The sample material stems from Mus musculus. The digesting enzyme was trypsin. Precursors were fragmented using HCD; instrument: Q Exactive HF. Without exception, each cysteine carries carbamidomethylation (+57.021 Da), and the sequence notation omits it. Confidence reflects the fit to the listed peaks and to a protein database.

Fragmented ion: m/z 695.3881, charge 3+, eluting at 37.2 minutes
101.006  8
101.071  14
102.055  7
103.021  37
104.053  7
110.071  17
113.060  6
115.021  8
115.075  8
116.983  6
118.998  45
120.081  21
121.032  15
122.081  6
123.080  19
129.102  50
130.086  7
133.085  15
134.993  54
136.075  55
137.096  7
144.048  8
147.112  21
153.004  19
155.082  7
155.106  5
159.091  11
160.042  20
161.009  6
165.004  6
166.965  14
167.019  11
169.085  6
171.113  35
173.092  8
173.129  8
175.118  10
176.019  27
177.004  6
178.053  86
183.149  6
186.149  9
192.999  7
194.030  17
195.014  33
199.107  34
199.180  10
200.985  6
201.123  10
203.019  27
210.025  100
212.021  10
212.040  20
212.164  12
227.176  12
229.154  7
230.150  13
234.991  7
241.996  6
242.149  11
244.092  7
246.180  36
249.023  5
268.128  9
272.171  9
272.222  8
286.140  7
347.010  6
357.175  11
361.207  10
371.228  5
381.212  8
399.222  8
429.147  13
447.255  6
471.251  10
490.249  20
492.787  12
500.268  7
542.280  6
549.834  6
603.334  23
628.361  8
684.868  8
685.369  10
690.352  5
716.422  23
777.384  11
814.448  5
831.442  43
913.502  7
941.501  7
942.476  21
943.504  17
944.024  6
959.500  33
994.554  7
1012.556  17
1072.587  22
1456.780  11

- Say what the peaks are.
  y1 +K at 147.112; y2 +V at 246.180; y3 +D at 361.207; y4 +E at 490.249; y5 +I at 603.334; y6 +L at 716.422; y7 +D at 831.442; y8 +Q at 959.500; y9 +L at 1072.587; y13 at 1456.780; b2 +TP at 199.107; b3 +S at 286.140; b4 +L at 399.222; b5 +T at 500.268; b6 +K at 628.361; b9 +PTS at 913.502; b10 +V at 1012.556; b13^2 +LQD at 684.868; y1-H2O at 129.102; y1-NH3 at 130.086; y2-NH3 at 229.154; y8-H2O at 941.501; y8-NH3 at 942.476; y8-H2O^2 at 471.251; b3-H2O at 268.128; b4-H2O at 381.212; b10-H2O at 994.554; a2 at 171.113; a4 at 371.228; int LQD at 357.175; imm(Q) at 101.071; imm(E) at 102.055; b13^2+i at 685.369

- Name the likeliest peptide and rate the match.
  {"TPSLTKPTSVLQDLIEDVK": "near certain"}

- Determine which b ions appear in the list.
  b2, b3, b4, b5, b6, b9, b10 and b13.

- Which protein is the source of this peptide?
  Glutamine rich 2 (Qrich2, A0A140LIY9), residues 185 to 203.